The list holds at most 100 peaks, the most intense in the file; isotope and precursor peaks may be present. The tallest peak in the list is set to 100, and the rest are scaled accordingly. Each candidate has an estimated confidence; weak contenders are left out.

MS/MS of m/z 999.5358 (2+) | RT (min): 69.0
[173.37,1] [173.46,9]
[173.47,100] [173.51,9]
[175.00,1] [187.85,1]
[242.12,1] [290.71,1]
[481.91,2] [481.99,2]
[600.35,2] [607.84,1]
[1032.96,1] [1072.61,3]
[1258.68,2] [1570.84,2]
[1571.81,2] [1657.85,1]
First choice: VAAVSPAGSGEPVYLPQTVR
Estimated confidence: 90%
Runners-up: none
PTMs: none
Molecular formula: C89H144N24O28
Theoretical neutral mass: 1997.0582 Da
Error: -0.6 ppm
Share of listed intensity explained: 6%
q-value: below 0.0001
Precursor neutral mass: 1997.057 Da
Residues whose order the peaks leave open: V1-V4, S5-S9, G10-E11, P12-L15, P16-R20
Interpreted peaks:
600.35 y5
1072.61 y9
1258.68 y11
1657.85 y16

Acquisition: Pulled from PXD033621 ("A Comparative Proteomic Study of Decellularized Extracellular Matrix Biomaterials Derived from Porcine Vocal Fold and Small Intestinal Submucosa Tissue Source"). The analysed material came from Sus scrofa. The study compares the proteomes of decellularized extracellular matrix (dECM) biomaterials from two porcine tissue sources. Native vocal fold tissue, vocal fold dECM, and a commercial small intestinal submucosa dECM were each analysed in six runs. Recorded for this sample: material: vocal fold; treatment: native (not decellularized). Proteins were digested with trypsin. Instrument: Orbitrap Fusion.